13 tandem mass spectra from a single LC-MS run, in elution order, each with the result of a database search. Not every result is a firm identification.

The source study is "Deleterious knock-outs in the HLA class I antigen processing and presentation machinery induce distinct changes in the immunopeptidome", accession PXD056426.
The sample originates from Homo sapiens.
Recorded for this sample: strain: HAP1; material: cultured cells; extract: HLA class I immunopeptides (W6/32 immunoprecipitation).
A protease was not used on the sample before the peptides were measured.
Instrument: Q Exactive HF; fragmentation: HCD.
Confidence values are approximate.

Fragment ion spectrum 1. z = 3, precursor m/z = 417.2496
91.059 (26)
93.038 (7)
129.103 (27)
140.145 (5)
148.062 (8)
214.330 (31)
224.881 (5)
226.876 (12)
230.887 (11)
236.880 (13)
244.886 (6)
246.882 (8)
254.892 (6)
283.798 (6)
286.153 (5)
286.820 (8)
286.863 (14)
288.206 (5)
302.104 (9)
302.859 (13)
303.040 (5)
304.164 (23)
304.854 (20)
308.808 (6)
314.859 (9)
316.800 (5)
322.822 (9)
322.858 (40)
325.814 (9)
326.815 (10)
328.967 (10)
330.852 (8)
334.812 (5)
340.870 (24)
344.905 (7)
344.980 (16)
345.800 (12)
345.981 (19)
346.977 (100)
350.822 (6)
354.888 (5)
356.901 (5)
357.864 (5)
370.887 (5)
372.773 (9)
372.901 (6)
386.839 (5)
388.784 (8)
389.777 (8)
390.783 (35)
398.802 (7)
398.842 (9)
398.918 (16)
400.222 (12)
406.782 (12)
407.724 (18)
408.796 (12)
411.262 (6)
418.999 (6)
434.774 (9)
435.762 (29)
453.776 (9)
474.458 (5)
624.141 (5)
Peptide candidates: unidentified

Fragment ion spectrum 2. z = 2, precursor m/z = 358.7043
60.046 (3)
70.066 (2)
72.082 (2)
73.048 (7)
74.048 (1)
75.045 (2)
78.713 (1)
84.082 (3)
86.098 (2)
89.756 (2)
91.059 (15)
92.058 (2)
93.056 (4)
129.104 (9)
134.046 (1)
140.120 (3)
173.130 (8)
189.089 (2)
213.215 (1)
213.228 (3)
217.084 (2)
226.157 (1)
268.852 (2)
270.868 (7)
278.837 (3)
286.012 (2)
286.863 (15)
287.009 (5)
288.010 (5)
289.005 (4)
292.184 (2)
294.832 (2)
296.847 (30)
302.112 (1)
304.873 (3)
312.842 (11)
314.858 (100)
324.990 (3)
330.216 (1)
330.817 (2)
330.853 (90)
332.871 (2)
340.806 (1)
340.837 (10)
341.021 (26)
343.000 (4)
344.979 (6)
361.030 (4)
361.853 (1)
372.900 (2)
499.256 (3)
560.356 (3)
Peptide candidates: no confident match

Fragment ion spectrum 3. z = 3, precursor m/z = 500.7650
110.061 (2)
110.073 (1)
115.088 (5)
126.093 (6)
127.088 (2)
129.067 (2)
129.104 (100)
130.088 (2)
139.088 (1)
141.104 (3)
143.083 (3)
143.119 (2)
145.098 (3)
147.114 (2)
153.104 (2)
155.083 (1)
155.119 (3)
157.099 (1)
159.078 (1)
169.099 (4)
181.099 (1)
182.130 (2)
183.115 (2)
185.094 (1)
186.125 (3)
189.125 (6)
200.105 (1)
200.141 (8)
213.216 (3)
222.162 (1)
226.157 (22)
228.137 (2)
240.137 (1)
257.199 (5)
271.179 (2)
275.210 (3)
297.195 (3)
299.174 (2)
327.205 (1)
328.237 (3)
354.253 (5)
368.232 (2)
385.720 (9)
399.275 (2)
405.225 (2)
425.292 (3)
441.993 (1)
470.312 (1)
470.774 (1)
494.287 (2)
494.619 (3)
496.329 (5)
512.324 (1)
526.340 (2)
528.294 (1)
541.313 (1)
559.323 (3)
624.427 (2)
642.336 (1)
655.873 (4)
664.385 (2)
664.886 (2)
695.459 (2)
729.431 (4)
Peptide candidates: no confident match

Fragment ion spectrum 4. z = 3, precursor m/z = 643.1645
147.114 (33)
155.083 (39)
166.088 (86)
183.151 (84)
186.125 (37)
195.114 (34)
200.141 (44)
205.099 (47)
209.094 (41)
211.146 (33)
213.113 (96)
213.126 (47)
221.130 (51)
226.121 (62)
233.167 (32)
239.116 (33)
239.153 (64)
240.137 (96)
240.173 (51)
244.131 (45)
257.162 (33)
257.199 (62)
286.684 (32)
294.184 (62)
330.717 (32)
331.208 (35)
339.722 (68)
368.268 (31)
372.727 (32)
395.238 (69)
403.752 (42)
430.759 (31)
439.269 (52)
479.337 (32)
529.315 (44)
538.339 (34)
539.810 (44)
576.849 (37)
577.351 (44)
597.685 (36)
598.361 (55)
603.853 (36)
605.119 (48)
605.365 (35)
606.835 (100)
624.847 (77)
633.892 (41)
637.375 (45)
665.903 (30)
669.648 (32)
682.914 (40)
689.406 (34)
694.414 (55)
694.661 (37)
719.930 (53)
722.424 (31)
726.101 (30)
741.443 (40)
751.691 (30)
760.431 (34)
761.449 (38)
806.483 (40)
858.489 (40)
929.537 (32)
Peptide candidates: no confident match

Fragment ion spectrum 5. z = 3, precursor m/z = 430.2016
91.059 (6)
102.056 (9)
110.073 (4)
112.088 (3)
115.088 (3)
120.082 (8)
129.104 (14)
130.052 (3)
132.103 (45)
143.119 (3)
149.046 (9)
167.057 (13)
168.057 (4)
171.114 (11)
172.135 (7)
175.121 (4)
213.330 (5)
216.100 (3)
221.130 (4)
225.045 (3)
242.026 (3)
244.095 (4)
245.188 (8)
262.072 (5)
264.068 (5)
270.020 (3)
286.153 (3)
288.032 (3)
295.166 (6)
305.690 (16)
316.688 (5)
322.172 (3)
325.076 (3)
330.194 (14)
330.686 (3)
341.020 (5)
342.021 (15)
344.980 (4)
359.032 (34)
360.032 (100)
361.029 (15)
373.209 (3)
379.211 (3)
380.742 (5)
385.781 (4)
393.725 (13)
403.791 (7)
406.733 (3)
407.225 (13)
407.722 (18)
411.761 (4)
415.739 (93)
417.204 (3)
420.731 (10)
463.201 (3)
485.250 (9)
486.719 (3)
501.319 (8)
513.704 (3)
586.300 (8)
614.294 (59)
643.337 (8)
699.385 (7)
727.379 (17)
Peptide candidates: no confident match

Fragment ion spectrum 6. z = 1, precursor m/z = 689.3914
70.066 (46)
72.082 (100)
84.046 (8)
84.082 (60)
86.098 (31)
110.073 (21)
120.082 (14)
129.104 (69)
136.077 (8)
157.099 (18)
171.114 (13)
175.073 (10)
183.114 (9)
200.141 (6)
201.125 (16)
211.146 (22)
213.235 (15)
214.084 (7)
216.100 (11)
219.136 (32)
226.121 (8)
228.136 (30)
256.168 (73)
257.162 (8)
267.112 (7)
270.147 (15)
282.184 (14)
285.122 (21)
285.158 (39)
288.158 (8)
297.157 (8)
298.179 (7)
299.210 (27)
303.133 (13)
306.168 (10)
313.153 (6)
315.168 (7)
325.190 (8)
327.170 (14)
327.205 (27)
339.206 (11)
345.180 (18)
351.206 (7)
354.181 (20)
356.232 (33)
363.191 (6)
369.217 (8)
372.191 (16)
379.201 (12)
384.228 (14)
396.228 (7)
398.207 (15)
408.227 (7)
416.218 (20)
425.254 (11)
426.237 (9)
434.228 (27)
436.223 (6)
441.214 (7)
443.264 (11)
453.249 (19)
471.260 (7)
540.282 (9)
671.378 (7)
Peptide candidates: {"VGVAGSSL": "95%"}
PTMs: none
Precursor mass error: +12.4 ppm
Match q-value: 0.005
Ion assignments: {"immonium V": 72.082, "immonium L/I": 86.098, "a2": 129.104, "b2": 157.099, "internal VA": 171.114, "internal SS": 175.073, "y2-H2O": 201.125, "internal AGS": 216.100, "y2": 219.136, "internal GVA": 228.136, "b3": 256.168, "internal GVAG": 285.158, "y3-H2O": 288.158, "a4": 299.210, "internal AGSS": 303.133, "y3": 306.168, "internal VAGS": 315.168, "b4": 327.205, "y4-H2O": 345.180, "a5": 356.232, "y4": 363.191, "b5": 384.228, "y5-H2O": 416.218, "y5": 434.228, "a6": 443.264, "b6-H2O": 453.249, "b6": 471.260, "b7-H2O": 540.282, "precursor-H2O": 671.378}

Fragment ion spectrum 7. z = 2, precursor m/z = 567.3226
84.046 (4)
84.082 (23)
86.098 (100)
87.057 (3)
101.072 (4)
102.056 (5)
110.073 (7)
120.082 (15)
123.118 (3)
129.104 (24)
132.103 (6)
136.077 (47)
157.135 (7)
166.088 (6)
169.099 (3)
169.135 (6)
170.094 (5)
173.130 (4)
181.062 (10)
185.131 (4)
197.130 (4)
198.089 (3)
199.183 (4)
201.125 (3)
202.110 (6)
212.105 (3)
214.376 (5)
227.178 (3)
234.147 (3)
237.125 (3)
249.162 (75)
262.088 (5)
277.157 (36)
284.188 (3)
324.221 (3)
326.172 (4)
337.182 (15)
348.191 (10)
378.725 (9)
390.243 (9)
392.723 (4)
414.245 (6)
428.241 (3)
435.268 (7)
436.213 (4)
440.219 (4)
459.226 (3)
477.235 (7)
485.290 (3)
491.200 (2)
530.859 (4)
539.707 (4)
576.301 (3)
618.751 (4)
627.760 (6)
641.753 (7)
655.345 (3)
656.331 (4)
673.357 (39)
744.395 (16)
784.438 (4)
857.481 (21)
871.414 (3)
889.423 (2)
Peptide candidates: {"YLIADQGQLL": "85%"}
PTMs: none
Precursor mass error: +15.7 ppm
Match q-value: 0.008
Ion assignments: {"immonium Q-NH3": 84.046, "immonium L/I": 86.098, "immonium Q": 101.072, "y1": 132.103, "immonium Y": 136.077, "internal IA-CO": 157.135, "internal IA": 185.131, "y2-H2O": 227.178, "a2": 249.162, "b2": 277.157, "b3": 390.243, "y6-H2O": 655.345, "y6-NH3": 656.331, "y6": 673.357, "y7": 744.395, "y8": 857.481}

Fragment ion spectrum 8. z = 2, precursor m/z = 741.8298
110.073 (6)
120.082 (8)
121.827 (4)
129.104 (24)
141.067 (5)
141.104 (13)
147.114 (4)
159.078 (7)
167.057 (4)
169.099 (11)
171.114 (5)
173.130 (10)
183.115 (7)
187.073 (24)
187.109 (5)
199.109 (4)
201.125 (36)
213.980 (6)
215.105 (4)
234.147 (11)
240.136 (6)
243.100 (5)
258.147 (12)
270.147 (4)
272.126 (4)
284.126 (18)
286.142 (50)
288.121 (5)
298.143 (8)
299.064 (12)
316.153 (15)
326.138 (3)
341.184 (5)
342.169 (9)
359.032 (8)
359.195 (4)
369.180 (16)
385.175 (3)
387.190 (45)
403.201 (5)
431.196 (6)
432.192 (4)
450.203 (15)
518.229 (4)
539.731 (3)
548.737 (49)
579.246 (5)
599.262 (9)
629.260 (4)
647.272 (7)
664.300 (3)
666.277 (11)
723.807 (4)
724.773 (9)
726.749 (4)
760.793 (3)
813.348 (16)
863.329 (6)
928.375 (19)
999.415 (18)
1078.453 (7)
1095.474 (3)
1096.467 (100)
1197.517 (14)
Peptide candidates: unidentified

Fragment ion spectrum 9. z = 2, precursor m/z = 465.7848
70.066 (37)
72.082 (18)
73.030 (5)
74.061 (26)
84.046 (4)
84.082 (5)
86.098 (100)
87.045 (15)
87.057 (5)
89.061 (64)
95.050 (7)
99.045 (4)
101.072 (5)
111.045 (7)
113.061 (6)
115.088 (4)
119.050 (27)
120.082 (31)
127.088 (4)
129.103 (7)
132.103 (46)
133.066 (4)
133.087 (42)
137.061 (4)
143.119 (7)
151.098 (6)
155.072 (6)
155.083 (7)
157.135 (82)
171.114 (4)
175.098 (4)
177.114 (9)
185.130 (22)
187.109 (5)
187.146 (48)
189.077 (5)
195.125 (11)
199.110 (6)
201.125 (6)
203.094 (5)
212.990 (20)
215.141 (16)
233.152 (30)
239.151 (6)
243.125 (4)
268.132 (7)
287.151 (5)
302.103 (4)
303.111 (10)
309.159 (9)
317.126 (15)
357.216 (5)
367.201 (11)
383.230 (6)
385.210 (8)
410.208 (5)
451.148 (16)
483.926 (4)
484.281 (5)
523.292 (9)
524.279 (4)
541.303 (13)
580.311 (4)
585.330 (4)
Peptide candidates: {"TLPATTLTL": "90%"}
PTMs: none
Precursor mass error: +12.6 ppm
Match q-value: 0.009
Ion assignments: {"immonium P": 70.066, "a1": 74.061, "immonium L/I": 86.098, "y1": 132.103, "a2": 187.146, "b2": 215.141, "y2": 233.152, "b4": 383.230, "b5": 484.281, "b6": 585.330}

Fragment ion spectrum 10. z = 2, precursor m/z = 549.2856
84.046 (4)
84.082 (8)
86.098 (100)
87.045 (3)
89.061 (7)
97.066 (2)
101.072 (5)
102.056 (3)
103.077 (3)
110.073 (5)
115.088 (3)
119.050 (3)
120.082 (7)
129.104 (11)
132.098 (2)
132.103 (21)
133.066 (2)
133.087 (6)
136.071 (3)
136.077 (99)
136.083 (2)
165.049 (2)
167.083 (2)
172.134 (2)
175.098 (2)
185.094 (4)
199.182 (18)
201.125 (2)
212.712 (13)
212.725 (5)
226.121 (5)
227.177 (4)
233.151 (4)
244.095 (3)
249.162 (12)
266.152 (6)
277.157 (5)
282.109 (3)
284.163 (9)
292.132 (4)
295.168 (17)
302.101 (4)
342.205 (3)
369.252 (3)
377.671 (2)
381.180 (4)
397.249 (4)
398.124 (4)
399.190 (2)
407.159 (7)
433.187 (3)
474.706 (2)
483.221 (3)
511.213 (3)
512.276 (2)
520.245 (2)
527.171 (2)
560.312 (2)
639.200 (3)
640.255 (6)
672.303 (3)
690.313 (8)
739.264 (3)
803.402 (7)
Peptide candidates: {"YQDPSVLYI": "85%"}
PTMs: none
Precursor mass error: +11.4 ppm
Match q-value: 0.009
Ion assignments: {"immonium Q-NH3": 84.046, "immonium L/I": 86.098, "immonium Q": 101.072, "y1": 132.103, "immonium Y": 136.077, "internal PS-H2O": 167.083, "internal PS": 185.094, "internal QD": 244.095, "internal PSV-H2O": 266.152, "y2-H2O": 277.157, "internal PSV": 284.163, "b2": 292.132, "y2": 295.168, "internal PSVL": 397.249, "internal DPSV": 399.190, "b3": 407.159, "internal PSVLY": 560.312, "b6-H2O": 672.303, "b6": 690.313, "b7": 803.402}

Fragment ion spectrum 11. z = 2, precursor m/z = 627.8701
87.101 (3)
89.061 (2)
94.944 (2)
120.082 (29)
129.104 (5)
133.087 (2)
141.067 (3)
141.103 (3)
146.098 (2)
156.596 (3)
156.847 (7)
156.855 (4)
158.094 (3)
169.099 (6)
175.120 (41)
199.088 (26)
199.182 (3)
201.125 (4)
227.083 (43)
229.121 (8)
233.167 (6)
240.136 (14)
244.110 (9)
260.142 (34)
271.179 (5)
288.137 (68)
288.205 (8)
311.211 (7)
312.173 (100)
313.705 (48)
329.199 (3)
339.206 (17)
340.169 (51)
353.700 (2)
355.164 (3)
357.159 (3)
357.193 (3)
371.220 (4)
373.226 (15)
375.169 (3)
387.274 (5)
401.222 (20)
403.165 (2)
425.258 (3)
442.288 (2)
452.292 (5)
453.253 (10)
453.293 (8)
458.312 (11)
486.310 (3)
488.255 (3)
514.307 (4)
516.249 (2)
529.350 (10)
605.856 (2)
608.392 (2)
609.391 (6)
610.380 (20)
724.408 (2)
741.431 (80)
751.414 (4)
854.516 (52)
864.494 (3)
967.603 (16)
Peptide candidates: unassigned

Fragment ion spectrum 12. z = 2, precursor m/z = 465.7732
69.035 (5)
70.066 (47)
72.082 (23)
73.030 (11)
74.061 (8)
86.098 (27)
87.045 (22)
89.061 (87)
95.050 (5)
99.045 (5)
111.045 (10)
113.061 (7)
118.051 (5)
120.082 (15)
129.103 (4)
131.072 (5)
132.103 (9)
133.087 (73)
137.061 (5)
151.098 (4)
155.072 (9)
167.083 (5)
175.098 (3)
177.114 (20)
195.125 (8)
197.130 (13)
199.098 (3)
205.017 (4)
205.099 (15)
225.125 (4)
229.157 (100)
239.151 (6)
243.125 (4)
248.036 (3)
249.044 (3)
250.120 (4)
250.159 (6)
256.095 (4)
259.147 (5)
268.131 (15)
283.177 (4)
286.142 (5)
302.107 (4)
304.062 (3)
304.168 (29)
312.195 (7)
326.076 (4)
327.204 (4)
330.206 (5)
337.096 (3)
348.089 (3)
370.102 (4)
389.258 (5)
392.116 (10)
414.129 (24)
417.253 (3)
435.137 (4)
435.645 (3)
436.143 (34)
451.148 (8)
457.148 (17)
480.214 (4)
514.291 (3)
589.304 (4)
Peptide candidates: {"FGVIPSTPL": "95%"}
PTMs: none
Precursor mass error: +10.3 ppm
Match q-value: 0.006
Ion assignments: {"immonium P": 70.066, "immonium V": 72.082, "immonium T": 74.061, "immonium L/I": 86.098, "immonium F": 120.082, "y1": 132.103, "b2": 205.099, "y2": 229.157, "internal PST-H2O": 268.131, "internal PST": 286.142, "b3": 304.168, "y3-H2O": 312.195, "y3": 330.206, "a4": 389.258, "b4": 417.253}

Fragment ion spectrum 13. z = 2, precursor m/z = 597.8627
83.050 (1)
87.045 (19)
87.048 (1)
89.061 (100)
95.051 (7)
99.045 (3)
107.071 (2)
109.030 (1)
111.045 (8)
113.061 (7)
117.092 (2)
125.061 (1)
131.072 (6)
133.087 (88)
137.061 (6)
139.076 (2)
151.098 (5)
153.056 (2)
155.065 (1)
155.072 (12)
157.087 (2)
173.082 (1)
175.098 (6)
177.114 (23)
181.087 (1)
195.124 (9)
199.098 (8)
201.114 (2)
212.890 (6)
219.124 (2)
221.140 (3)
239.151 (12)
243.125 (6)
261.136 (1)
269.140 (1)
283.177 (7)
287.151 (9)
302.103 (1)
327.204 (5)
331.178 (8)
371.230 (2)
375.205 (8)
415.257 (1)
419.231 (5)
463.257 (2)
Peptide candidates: not identified